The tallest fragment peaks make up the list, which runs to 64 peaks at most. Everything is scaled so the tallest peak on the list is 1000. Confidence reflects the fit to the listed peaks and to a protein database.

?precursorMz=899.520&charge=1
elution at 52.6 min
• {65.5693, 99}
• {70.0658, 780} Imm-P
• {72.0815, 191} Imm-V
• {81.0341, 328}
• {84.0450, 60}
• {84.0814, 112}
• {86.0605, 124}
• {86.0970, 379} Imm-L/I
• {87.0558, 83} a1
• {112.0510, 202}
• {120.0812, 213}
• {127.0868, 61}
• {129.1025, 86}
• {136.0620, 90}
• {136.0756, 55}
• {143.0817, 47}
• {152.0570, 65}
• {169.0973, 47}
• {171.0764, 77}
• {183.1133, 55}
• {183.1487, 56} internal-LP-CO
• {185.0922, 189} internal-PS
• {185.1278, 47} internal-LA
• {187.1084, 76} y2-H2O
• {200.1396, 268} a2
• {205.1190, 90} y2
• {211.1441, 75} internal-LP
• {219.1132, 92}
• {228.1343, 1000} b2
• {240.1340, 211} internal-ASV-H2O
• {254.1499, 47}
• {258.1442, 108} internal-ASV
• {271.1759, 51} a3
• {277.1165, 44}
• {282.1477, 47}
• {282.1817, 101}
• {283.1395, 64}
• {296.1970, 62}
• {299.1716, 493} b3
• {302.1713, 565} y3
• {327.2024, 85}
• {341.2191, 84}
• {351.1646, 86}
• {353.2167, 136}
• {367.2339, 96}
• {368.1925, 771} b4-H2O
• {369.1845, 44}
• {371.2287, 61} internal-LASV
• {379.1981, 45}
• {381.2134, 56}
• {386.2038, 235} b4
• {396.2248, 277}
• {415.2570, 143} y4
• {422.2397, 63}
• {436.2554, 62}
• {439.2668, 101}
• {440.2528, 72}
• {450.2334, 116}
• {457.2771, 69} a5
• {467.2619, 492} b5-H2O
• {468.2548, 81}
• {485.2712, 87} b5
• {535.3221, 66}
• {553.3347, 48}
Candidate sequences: {"NLASVLPSV": 0.99}
Modified residues: none
Share of listed intensity explained: 64%
Backbone bonds with an ion: 6 of 8
Precursor neutral mass: 898.513 Da
Order not fixed by the main ion series: N1-L2, S8-V9

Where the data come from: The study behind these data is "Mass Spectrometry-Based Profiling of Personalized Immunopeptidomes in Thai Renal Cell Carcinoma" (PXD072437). Biological source: Homo sapiens. Experimental condition: material: kidney tumour tissue; clinical group: renal cell carcinoma; extract: HLA class I immunopeptides (W6/32 immunoprecipitation); fraction: 6. Take into account that no protease digestion was applied to these peptides. Measurements were performed with Q Exactive HF as the instrument.